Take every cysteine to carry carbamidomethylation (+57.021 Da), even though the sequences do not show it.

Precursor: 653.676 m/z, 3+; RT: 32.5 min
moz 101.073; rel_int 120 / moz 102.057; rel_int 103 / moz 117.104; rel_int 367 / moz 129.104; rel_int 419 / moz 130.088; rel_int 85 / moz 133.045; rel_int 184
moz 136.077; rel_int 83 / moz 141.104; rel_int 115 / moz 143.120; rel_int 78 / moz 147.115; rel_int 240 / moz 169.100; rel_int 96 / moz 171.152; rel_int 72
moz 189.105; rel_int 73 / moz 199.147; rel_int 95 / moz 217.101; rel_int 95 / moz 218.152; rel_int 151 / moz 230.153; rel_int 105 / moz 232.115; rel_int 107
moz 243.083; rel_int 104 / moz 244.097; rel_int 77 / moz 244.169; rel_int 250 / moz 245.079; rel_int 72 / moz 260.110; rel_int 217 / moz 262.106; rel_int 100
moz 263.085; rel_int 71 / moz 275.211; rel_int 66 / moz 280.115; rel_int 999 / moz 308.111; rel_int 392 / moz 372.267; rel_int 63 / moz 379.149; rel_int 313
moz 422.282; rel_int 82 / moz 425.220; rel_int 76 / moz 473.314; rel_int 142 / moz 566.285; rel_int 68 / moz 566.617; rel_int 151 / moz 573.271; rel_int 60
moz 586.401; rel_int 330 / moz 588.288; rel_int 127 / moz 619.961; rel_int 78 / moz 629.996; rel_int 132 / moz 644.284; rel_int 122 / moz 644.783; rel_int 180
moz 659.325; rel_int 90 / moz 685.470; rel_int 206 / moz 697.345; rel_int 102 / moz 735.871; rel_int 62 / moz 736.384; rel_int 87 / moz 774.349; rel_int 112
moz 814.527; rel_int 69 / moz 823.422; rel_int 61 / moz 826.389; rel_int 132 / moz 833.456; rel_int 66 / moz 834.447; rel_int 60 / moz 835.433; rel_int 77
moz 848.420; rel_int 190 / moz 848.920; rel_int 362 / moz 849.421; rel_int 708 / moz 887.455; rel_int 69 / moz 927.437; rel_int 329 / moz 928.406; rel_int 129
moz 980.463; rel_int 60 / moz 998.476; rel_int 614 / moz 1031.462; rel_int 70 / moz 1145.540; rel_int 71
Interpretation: APQQYADEQNEVITKPK (0.99)
PTMs: none
Calculated mass: 1957.9745 Da
Intensity explained: 35%
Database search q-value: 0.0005
Species: Brochothrix thermosphacta
Neutral mass: 1958.006 Da
Order taken from the database: E8-Q9, N10-E11
Fragment annotation: 101.07 imm Q; 102.06 imm E; 129.10 y1-H2O; 130.09 y1-NH3; 136.08 imm Y; 141.10 a2; 147.12 y1; 169.10 b2; 244.17 y2; 372.27 y3; 425.22 b4; 473.31 y4; 586.40 y5; 588.29 b5; 630.00 y16 3+; 659.33 b6; 685.47 y6; 774.35 b7; 823.42 y14-NH3 2+; 849.42 b15-H2O 2+; 887.46 y15-NH3 2+; 1031.46 b9

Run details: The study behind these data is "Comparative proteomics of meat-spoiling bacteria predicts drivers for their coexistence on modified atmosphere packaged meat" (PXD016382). Sample conditions: material: bacterial cells; medium: meat simulation medium; time: exponential growth phase. The proteins underwent trypsin digestion. Instrument: Q Exactive HF-X, HCD.